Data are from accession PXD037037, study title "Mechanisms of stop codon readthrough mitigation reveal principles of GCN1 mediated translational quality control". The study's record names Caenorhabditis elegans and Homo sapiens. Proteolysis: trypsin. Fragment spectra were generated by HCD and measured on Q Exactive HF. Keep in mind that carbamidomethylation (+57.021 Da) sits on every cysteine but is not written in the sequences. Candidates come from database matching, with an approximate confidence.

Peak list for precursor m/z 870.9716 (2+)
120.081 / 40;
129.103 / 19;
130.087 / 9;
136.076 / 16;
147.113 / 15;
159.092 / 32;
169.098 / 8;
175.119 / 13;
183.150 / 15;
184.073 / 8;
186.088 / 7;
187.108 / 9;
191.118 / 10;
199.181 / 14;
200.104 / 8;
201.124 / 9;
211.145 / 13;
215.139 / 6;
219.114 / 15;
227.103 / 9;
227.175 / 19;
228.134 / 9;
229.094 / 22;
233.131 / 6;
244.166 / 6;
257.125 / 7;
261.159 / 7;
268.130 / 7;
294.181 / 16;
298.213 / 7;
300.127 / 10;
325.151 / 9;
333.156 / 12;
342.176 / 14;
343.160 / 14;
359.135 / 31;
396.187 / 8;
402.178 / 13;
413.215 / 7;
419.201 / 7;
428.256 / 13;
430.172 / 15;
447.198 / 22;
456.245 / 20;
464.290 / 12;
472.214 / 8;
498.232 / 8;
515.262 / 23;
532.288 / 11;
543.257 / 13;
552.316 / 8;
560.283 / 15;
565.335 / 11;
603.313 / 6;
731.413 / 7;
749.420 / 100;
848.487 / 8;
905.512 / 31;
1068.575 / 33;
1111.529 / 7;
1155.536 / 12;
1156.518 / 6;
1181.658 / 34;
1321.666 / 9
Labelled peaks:
y1	147.113
y2	294.181
y4	464.290
y5	565.335
y7	749.420
y8	848.487
y9	905.512
y10	1068.575
y11	1181.658
b2	219.114
b3	333.156
b4	447.198
b5	560.283
y1-H2O	129.103
y1-NH3	130.087
y7-H2O	731.413
b4-NH3	430.172
b5-NH3	543.257
a2	191.118
a4	419.201
a5	532.288
internal AN	186.088
internal IL-CO	199.181
internal IL	227.175
internal NI	228.134
internal NN	229.094
internal IF	261.159
internal NNI	342.176
internal PSTG	343.160
internal ANNI	413.215
internal PSTGI	456.245
internal PSTGIF	603.313
imm(F)	120.081
imm(Y)	136.076
Sequence: FANNILYGVPSTGIFK [very high]
Modified residues: none
Formula: C83H125N19O22
Theoretical neutral mass: 1739.9247 Da
Error: +2.3 ppm
Backbone bonds with an ion: 12 of 15
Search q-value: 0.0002
From protein: Nucleolar complex protein 3 homolog (C37H5.5, P91136)
Protein positions: 699-714
Residues the ladder does not order: F1-A2, P10-S11, G13-I14